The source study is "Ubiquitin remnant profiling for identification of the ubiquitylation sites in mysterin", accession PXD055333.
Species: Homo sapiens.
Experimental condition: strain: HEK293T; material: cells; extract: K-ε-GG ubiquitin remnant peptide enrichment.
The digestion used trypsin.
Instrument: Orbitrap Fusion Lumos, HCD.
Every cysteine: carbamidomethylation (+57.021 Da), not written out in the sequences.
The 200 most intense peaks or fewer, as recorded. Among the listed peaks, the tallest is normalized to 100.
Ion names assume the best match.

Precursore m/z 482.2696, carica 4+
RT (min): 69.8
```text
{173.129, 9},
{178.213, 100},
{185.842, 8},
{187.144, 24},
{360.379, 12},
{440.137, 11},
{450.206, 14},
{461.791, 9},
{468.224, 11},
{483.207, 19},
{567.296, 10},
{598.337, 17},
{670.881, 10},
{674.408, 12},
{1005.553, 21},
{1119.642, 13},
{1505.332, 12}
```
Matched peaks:
1005.55 → y8
468.22 → b5
567.30 → b6 +V
450.21 → b5-H2O
Assignment: HAASTVQILGAEK[GG]ALFR [toss-up, 60%] / another sequence or form [toss-up, 40%]